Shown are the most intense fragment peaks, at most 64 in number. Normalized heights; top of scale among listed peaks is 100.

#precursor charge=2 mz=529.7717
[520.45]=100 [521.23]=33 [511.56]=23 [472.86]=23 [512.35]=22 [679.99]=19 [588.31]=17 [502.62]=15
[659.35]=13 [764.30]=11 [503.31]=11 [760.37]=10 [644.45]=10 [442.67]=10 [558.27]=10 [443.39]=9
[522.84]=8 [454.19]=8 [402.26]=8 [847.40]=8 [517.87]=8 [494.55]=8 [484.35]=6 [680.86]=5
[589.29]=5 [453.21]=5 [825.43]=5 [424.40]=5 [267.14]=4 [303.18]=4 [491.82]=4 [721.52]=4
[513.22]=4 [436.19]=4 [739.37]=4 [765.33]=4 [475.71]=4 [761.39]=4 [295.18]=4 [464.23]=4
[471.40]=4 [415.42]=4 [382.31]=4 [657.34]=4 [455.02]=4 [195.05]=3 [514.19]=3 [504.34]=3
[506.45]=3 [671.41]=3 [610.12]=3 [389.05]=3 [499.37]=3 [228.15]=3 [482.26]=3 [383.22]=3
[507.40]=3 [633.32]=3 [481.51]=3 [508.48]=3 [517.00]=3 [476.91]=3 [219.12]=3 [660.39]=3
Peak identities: y2+ +QR at 303.18; y3+ +V at 402.26; y4+ +W at 588.31; y5+ +A at 659.35; y6+ +T at 760.37; y7+ +S at 847.40; y8++ +P at 472.86; b6+ at 657.34; b2-NH3+ at 195.05; b5-H2O+ at 453.21; b5-NH3+ at 454.19; b7-NH3+ at 739.37; precursor-H2O++ at 520.45; b5-NH3+ isotope at 455.02; y4+ isotope at 589.29; y5+ isotope at 660.39; y6+ isotope at 761.39
Peptide candidates:
* NPSTAWVQR (confidence 0.99)
Molecular formula: C46H71N15O14
Monoisotopic mass: 1057.5305 Da
Precursor error: -1.6 ppm
Share of listed intensity explained: 41%
Backbone bonds with an ion: 7 of 8
Order not shown by the fragments: Q8-R9

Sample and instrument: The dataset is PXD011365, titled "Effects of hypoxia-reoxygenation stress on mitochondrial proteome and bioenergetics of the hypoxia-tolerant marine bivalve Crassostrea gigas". The sample originates from Magallana gigas. Sample conditions: material: gill mitochondria; extract: phosphoprotein-enriched mitochondrial proteins. Cleavage enzyme: trypsin. Fragment tolerance: 0.5 m/z.